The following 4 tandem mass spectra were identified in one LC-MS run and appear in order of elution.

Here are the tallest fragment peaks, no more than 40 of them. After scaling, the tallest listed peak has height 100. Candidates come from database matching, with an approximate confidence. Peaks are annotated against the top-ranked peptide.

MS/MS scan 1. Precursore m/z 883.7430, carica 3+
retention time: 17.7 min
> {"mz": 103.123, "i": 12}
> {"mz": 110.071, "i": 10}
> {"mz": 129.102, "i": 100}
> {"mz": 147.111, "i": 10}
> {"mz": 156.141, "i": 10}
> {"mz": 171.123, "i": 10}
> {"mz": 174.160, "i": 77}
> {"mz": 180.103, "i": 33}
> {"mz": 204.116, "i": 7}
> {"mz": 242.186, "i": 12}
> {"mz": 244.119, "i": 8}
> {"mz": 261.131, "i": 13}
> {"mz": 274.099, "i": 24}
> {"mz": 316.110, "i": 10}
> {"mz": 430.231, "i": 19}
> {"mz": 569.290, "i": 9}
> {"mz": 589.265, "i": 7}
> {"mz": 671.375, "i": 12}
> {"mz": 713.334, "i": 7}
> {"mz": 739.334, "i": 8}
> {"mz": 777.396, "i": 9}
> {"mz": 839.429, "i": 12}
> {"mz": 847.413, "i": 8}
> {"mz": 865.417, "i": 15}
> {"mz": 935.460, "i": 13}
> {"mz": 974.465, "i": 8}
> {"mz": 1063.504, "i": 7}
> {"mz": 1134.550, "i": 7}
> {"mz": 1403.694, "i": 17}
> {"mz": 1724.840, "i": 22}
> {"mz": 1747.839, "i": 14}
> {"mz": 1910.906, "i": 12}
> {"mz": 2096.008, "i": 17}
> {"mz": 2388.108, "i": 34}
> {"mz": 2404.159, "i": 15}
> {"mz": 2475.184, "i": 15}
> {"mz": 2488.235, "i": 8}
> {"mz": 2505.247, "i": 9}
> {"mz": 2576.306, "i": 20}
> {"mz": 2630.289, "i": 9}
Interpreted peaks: 129.102: y1-H2O | 2388.108: y23 | 1724.840: y18 | 430.231: y4 | 2096.008: y21 | 1403.694: y15 | 261.131: b2 | 935.460: y9 | 1910.906: y19 | 110.071: imm H | 147.111: y1 | 739.334: y7 | 1134.550: y12 | 1063.504: y11
Best candidate: LM[+15.9949]YEGQWPSHPTAAGAPVGHDPEGK at M+1
How sure: very likely
Alternative assignments: none
Molecular formula: C117H170N32O37S | Theoretical neutral mass: 2647.2125 Da | Bond coverage: 11 of 24 | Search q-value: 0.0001

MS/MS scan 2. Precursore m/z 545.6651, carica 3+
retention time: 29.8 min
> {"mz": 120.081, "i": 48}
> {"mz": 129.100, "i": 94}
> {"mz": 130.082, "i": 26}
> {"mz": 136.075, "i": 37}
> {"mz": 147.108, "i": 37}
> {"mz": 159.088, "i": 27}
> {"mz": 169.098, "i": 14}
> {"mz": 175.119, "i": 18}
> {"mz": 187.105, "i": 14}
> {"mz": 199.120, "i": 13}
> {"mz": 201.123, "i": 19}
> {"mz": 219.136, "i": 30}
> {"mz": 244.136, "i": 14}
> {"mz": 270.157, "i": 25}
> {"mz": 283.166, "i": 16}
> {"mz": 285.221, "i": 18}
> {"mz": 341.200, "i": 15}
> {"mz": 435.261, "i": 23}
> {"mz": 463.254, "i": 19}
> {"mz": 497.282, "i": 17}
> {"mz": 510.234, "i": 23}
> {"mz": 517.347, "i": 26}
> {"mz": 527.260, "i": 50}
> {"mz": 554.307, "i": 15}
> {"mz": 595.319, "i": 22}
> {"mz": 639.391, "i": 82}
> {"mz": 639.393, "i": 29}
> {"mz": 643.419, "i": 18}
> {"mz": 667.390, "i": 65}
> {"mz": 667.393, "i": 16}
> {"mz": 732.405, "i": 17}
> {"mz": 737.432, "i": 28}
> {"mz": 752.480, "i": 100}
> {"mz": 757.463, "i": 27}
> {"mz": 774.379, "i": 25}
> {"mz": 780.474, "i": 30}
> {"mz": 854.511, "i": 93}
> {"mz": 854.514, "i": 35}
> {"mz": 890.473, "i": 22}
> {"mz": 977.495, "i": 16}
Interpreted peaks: 752.480: a7 | 854.511: y8 | 667.390: b6 | 780.474: b7 | 639.393: a6 | 757.463: y7 | 595.319: int. PNGLNV | 643.419: y6 | 497.282: b4 | 554.307: b5
Best candidate: RKPDGILPNGLNVIK at M+1
How sure: very likely
Alternative assignments: none
Molecular formula: C73H128N22O20 | Theoretical neutral mass: 1632.9675 Da | Bond coverage: 6 of 14 | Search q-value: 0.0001

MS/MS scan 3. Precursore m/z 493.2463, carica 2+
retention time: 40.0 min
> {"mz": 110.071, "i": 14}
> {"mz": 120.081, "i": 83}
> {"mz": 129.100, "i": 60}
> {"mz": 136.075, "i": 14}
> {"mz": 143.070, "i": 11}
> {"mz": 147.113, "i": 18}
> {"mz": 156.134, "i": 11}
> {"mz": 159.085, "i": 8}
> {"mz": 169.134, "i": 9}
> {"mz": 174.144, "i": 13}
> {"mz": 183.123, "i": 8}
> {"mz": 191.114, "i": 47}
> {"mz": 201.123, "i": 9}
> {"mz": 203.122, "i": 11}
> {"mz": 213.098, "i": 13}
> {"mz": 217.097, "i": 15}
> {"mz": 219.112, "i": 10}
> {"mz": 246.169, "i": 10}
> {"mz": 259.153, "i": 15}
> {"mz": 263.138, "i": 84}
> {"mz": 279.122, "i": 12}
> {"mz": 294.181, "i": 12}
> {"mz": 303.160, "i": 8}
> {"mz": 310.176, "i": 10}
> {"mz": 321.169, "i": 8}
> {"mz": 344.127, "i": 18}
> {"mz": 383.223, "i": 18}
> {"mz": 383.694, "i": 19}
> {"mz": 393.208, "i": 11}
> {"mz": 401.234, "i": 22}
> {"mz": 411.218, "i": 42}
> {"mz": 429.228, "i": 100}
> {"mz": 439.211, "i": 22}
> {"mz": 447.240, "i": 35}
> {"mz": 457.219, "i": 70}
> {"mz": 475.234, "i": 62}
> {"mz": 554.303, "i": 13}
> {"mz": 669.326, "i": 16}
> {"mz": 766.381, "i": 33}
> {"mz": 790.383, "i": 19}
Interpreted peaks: 120.081: imm F | 766.381: y6 | 383.694: y6²⁺ | 344.127: int. PDM | 147.113: y1 | 669.326: y5 | 136.075: imm Y | 554.303: y4 | 219.112: b2 | 310.176: y2
Best candidate: AFPDMLYK at M+1
How sure: very likely
Alternative assignments: none
Molecular formula: C47H69N9O12S | Theoretical neutral mass: 983.4786 Da | Bond coverage: 5 of 7 | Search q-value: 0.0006

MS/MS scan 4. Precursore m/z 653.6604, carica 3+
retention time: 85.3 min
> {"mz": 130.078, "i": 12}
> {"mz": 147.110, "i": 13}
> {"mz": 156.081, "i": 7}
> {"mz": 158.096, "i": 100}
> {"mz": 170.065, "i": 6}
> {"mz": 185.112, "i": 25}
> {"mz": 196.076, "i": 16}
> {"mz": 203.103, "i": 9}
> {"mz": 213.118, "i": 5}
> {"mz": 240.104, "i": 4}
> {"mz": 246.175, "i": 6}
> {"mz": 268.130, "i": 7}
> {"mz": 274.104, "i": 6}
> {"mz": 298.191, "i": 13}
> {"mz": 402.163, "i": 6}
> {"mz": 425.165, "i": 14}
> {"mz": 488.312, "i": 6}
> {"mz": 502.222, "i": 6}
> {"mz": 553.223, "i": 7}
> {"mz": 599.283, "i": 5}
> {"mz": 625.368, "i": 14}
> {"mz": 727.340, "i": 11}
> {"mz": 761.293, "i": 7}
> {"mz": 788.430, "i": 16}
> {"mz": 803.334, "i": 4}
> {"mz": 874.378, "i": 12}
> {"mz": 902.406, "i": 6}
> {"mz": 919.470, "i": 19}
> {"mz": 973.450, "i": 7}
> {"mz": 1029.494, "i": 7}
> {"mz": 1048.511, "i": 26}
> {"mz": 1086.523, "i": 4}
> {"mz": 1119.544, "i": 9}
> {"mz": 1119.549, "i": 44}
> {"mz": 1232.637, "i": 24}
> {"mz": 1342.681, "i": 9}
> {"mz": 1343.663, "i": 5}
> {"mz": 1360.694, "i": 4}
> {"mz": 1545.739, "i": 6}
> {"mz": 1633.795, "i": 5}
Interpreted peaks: 1119.549: y9 | 1048.511: y8 | 1232.637: y10 | 919.470: y7 | 788.430: y6 | 625.368: y5 | 147.110: y1 | 298.191: a2 | 727.340: b6 | 1342.681: y11-H2O | 402.163: int. SGEQ | 488.312: y4 | 274.104: int. SGE | 1633.795: y14 | 599.283: b5 | 1343.663: y11-NH3 | 1360.694: y11
Best candidate: [+26.0157]-WLSGEQLAEMYHELVK
How sure: very likely
Alternative assignments: none
Theoretical neutral mass: 1957.9608 Da | Bond coverage: 10 of 15 | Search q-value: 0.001

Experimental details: Cleaved with trypsin.